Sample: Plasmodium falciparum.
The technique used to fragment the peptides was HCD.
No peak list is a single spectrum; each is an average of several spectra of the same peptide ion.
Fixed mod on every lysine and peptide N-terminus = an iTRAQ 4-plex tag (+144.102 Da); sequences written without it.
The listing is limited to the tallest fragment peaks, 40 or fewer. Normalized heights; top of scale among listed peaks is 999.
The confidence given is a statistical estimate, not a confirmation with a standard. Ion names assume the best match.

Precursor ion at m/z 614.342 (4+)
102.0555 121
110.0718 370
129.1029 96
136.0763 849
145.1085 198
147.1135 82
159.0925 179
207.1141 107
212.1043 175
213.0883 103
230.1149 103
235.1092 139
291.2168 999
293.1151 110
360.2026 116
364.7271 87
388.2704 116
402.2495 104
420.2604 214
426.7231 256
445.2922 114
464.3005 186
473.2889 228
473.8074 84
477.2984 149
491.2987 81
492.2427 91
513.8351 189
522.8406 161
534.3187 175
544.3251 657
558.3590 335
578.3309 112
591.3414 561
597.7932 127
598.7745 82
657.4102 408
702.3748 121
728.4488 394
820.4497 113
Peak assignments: y1 +K 291.2168; y2 +E 420.2604; y3 +A 491.2987; y4 +S 578.3309; b8++ 522.8406; b9++ +A 558.3590; y2-H2O 402.2495; y3-H2O 473.2889; b7-H2O++ 464.3005; b8-H2O++ 513.8351; Imm-E 102.0555; intact tag 145.1085
ID: KIIGASSVAVVDFGEDSAEK
Confidence in the match: 90%
Mods: only the fixed ones | Formula: C100[13C]9H180N25[15N]3O35 | Share of listed intensity explained: 33% | Cleavages seen: 6 of 19 | Species: Plasmodium falciparum | Residues whose order the peaks leave open: K1-V8, V10-D16